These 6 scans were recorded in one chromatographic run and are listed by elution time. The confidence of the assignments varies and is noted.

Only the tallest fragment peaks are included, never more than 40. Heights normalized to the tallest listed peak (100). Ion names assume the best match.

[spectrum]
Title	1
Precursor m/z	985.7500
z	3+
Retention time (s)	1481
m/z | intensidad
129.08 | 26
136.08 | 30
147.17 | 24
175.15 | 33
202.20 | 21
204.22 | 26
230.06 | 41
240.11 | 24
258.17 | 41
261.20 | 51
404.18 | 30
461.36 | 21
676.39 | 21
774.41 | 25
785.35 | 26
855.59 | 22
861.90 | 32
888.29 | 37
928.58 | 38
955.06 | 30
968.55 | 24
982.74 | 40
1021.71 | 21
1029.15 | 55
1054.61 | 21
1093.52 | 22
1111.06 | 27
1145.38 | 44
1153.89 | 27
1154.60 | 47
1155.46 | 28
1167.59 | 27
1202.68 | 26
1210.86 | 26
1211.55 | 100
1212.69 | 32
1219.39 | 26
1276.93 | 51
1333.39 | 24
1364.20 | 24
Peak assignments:
y1 147.17
y2 261.20
y4 461.36
y6 676.39
y8 928.58
y19(2+) 1029.15
y21(2+) 1153.89
y22(2+) 1210.86
y23(2+) 1276.93
b2 175.15
b4 404.18
y1-H2O 129.08
b3-H2O 258.17
y14(2+) or y7-NH3 774.41
b17-H2O(2+) or y24-H2O(3+) 888.29
imm Y 136.08
Hits: {"SSTQMNSYSDSGYQEAGSFHN[Deamidated]SQTVNK": 0.90, "SSTQMNSYSDSGYQEAGSFHNSQ[Deamidated]TVNK": 0.05}
Elemental formula: C121H179N35O50S
Order not fixed by the main ion series: T3-Q4, S7-Y8, S9-F19, H20-N21, S22-Q23, T24-V25

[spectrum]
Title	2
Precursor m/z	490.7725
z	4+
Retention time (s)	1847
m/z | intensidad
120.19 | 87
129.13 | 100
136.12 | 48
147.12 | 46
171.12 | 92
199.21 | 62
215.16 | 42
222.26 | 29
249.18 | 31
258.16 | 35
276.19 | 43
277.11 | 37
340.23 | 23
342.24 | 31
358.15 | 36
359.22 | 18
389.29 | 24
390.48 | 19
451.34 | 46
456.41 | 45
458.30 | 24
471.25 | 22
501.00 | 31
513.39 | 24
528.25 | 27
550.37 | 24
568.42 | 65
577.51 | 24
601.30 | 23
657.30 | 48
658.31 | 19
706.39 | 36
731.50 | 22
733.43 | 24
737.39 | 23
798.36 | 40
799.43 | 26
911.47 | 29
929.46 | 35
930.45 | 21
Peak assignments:
y1 147.12
y2 276.19
y3 389.29
y6 733.43
b2 199.21
b8(2+) 451.34
y1-H2O 129.13
y5-NH3 601.30
a2 171.12
Hits: {"VVDDKTKDLLVDQTIEK selected as M+1": 0.99}
Elemental formula: C85H147N21O31
Order not fixed by the main ion series: D3-D8, L9-V11, D12-T14

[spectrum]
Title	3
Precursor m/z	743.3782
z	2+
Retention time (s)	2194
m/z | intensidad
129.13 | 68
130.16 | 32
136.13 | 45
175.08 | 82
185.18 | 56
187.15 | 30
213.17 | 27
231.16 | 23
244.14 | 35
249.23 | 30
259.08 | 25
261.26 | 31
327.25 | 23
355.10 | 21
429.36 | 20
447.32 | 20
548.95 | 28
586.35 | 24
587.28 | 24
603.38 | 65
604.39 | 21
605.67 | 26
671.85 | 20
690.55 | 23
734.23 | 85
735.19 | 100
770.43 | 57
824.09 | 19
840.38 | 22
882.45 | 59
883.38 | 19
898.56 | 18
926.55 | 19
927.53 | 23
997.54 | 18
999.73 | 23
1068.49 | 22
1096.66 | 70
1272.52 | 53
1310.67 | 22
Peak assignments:
y1 175.08
y7 882.45
y8 997.54
b5 603.38
b6 690.55
b9 1068.49
b11 1310.67
b5-NH3 586.35
a1 129.13
a8 926.55
prec-H2O(2+) 734.23
imm Y 136.13
b5 M+1 604.39
y7 M+1 883.38
Hits: {"RALFDSYTNLER selected as M+1": 0.80}

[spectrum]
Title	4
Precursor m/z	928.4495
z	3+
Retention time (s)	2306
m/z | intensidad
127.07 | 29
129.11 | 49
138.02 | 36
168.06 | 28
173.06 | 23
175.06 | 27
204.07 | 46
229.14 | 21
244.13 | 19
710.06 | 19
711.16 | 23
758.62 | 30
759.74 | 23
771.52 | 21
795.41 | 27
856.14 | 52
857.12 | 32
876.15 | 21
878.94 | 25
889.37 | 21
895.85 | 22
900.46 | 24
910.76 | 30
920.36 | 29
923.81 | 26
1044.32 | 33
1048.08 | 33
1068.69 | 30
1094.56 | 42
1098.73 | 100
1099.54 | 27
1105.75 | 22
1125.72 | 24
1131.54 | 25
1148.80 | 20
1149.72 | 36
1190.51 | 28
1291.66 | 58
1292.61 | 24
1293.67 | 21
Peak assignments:
y7 795.41
y16(2+) 856.14
y17(2+) 920.36
y21(2+) 1125.72
y1 or b2 175.06
Hits: {"SSDDAGPGAWKPPPPPQSSKPSFSAMR selected as M+1": 0.85}
Elemental formula: C122H184N34O39S
Order not fixed by the main ion series: S1-G6, P7-W10, P12-K20, P21-R27

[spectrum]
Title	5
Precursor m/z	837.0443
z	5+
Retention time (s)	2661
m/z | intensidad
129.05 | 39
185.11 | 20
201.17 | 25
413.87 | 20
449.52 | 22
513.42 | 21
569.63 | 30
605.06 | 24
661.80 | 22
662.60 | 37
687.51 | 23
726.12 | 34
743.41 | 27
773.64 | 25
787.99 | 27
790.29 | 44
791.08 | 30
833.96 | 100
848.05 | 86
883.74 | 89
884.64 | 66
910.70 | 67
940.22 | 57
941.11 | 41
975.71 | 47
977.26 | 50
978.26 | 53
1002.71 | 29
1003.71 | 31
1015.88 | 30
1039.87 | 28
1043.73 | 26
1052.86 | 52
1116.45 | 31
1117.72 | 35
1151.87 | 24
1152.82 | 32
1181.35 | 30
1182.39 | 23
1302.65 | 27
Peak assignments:
y3(2+) 185.11
y12(2+) 605.06
y13(2+) 661.80
y14(2+) 726.12
y16(2+) 848.05
y17(2+) 883.74
y18(2+) 940.22
y19(2+) 975.71
y20(2+) 1039.87
y23(2+) 1181.35
y23(3+) 787.99
y25(2+) 1302.65
y28(3+) 977.26
b7(2+) 413.87
b8(2+) 449.52
b9(2+) 513.42
b16(2+) 910.70
b18(2+) 1002.71
b20(2+) 1116.45
y20-H2O(3+) 687.51
a1 129.05
b21(2+) or y11 1151.87
Hits: {"RVVETIQAQLLSTHDQPSVQALADEKNGAQTRPAGTPPR selected as M+1": 0.98}
Elemental formula: C177H295N57O60
Order not fixed by the main ion series: R1-Q7, S12-H14, D15-Q16, P17-S18, D24-E25, G28-T36, P37-R39

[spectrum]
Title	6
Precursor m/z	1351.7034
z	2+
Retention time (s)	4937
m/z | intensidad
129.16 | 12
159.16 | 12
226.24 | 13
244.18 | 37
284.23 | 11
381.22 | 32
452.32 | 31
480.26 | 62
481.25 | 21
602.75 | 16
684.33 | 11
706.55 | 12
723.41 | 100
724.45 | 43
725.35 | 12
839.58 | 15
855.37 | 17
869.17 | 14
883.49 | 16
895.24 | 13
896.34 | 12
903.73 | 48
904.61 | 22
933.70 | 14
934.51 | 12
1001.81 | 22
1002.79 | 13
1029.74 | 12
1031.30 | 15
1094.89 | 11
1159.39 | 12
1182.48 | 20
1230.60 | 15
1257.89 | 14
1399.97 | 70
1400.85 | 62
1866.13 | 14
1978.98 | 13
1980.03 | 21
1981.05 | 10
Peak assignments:
y2 244.18
y6 723.41
b8 883.49
b11 1182.48
b16(2+) 869.17
b17 1866.13
b17(2+) 933.70
b18 1978.98
y1-H2O 129.16
y2-H2O 226.24
y6-NH3 706.55
a8 855.37
imm W 159.16
y6 M+1 724.45
Hits: {"STPPTRNEPTTPSWLAEIPPWVPK selected as M+1": 0.90}
Elemental formula: C125H189N31O36
Order not fixed by the main ion series: S1-E8, P9-T11, P12-A16, P19-V22, P23-K24

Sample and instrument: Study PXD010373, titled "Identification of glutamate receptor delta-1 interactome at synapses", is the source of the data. Sample origin: Mus musculus. The digest was prepared with trypsin. For these measurements the instrument was Orbitrap Fusion Lumos and fragmentation was done by HCD. MS2 resolution: low (0.5 m/z tolerance).